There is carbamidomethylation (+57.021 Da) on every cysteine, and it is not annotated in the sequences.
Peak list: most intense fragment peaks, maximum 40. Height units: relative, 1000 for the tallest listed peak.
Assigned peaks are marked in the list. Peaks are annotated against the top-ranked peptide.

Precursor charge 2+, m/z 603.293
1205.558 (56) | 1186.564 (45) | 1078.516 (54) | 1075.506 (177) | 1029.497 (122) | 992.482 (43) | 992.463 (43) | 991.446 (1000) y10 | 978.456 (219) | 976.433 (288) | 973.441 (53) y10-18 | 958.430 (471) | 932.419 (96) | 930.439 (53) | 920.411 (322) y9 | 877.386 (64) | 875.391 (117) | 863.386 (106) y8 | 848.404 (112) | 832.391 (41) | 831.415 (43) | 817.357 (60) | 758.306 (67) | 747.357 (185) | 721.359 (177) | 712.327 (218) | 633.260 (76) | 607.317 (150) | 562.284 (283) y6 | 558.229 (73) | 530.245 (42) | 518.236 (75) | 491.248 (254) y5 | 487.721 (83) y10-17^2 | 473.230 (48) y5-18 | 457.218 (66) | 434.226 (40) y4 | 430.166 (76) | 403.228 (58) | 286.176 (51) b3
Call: TIAGDWAGEASK
Chance of being right: 99%
Alternatives: none close
PTMs: none | Elemental formula: C52H80N14O19 | Cleavages seen: 6 of 11 | Precursor neutral mass: 1204.571 Da | Residues whose order the peaks leave open: T1-I2, D5-W6, E9-K12

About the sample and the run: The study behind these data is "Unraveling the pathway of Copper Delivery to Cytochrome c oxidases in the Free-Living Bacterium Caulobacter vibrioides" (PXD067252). The sample originates from Caulobacter vibrioides NA1000. Protease: trypsin. What were the spectra measured on? timsTOF Pro.